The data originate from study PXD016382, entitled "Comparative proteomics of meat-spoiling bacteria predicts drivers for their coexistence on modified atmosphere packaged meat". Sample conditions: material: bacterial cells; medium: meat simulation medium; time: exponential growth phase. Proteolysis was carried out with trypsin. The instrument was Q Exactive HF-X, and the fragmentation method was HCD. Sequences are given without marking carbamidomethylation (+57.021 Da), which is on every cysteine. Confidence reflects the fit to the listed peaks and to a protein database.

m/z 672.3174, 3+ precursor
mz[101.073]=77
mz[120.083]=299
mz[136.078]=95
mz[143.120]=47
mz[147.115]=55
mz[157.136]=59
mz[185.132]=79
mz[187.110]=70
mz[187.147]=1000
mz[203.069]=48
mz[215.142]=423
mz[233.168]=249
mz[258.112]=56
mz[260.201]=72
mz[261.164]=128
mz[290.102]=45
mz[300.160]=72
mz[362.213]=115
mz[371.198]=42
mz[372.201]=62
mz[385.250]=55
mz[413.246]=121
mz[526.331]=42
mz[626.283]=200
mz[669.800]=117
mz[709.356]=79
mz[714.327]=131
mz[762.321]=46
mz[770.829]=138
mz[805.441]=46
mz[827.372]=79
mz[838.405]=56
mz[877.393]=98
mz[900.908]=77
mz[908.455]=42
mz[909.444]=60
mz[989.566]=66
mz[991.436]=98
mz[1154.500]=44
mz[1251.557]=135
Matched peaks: y1 (147.115) | y6 (714.327) | y7 (877.393) | y8 (991.436) | y9 (1154.500) | y10 (1251.557) | y10 2+ (626.283) | y11 2+ (669.800) | y13 2+ (770.829) | y14 2+ (827.372) | y15 2+ (900.908) | b2 (215.142) | b3 (362.213) | y13-NH3 2+ (762.321) | a2 (187.147) | int SD (203.069) | int LF-CO (233.168) | int LF (261.164) | int SDS (290.102) | imm. F (120.083) | imm. Y (136.078)
Matches:
- TLFLSDSPYNYSNNHDK: 99%
Mods: none
Formula: C89H127N23O31
Cleavages seen: 10 of 16
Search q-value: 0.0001
Observed mass: 2013.930 Da
Order taken from the database: T1-L2, S5-D6, S12-D16